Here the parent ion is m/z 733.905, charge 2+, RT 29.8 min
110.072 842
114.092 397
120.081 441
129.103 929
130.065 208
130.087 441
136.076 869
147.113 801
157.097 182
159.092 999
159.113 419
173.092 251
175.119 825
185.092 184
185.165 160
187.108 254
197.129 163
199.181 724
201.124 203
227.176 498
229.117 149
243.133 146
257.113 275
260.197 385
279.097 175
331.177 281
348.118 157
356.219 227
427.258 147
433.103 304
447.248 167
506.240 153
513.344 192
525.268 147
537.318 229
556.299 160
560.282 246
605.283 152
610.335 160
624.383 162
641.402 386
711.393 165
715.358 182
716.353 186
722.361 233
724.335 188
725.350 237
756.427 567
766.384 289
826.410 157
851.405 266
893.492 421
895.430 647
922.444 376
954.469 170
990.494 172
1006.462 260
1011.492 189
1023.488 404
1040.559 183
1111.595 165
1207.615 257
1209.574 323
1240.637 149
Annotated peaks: imm(H) at 110.072 | imm(F) at 120.081 | y1-H2O at 129.103 | y1-NH3 at 130.087 | y1 at 147.113 | a2 at 199.181 | b2 at 227.176 | y2 at 260.197 | b3 at 356.219 | b4 at 427.258 | y8²⁺ at 447.248 | y5 at 513.344 | y10²⁺ at 556.299 | y6-NH3 at 624.383 | y6 at 641.402 | b6 at 711.393 | y7 at 756.427 | b7 at 826.410 | y8 at 893.492 | b8 at 954.469 | b9 at 1011.492 | y9 at 1040.559 | y10 at 1111.595 | b11 at 1207.615 | y11 at 1240.637
Peptide call: LLEAFHN(deam)QGPVIK
Estimated confidence: very high
Formula: C68H107N17O19
Bond coverage: 10 of 12
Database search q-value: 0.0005
From protein: Small ribosomal subunit protein uS7m (MRPS7, Q9Y2R9)
Residues: 209-221
Species: Homo sapiens
Measured neutral mass: 1465.795 Da
Order taken from the database: P10-V11

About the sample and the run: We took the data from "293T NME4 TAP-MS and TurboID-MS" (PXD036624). Source species: Homo sapiens. Digested with trypsin. These are HCD spectra acquired on Q Exactive HF.